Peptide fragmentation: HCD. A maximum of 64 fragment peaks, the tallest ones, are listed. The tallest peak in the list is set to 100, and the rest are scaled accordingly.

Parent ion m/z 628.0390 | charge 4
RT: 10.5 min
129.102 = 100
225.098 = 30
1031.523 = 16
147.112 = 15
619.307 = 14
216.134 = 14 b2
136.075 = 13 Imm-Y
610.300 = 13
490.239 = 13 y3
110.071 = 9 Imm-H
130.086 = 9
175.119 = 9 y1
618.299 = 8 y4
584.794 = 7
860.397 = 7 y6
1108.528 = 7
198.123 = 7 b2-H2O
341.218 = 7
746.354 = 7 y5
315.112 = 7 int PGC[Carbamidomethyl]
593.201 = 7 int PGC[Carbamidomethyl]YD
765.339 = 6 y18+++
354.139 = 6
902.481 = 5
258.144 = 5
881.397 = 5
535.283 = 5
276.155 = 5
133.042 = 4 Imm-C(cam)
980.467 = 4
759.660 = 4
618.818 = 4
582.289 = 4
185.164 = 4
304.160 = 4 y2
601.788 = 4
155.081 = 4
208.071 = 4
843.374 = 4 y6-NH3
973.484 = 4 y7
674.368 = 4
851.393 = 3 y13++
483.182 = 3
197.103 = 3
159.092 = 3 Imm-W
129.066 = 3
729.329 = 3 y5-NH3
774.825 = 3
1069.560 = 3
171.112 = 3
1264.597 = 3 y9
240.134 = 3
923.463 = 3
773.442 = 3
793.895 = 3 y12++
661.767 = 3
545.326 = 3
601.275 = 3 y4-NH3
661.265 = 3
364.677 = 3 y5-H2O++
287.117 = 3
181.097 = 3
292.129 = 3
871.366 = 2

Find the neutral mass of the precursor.
It comes to 2508.127 Da, via (m/z − 1.00728) × 4.

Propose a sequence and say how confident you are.
SKPGC[Carbamidomethyl]YDN[Deamidated]GKHYQINQQWER, 98%

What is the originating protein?
Fibronectin (FN1, P02751), residues 48 to 67.